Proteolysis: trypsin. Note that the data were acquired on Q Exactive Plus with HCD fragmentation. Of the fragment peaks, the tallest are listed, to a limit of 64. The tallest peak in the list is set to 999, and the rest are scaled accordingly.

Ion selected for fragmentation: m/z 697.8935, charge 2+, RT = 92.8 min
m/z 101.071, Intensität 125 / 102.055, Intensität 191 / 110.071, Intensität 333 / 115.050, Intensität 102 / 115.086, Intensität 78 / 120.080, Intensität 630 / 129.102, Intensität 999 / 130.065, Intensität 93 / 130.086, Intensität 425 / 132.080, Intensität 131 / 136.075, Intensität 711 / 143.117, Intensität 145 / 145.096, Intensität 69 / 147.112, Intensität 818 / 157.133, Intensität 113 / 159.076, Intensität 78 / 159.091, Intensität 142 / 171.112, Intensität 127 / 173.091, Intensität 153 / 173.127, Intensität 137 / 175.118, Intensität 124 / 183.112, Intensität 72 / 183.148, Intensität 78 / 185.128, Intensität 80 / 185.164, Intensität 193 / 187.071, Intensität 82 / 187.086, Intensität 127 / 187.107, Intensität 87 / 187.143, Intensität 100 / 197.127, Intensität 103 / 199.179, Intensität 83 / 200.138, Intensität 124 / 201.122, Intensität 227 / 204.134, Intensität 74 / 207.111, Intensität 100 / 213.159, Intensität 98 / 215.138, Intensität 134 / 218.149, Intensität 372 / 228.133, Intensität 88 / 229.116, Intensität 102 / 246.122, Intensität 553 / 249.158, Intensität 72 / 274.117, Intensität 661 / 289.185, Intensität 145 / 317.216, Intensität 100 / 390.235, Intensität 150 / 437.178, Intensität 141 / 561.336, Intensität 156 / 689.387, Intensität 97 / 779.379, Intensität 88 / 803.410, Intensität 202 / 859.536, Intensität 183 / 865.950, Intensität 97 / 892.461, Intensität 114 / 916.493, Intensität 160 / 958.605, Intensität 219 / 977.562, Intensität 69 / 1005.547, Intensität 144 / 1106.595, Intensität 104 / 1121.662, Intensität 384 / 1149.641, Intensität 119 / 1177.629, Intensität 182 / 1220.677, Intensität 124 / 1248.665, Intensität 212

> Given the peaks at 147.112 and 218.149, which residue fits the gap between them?
The peaks are 71.037 apart, matching alanine (A) with residue mass 71.037.

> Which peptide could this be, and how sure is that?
{"SWYVSRLLTAAK": "confident, 99%"}

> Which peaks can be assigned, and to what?
147.112 [y1], 218.149 [y2], 289.185 [y3], 390.235 [y4], 859.536 [y8], 958.605 [y9], 1121.662 [y10], 561.336 [y10++], 274.117 [b2], 437.178 [b3], 779.379 [b6], 892.461 [b7], 1005.547 [b8], 1106.595 [b9], 1177.629 [b10], 1248.665 [b11], 129.102 [y1-H2O], 130.086 [y1-NH3], 200.138 [y2-H2O], 201.122 [y2-NH3], 246.122 [a2], 1149.641 [a10], 1220.677 [a11], 145.096 [int. TA-CO], 173.091 [int. TA], 187.107 [int. VS], 187.143 [int. LT-CO], 197.127 [int. LT-H2O], 215.138 [int. LT], 136.075 [imm(Y)], 159.091 [imm(W)]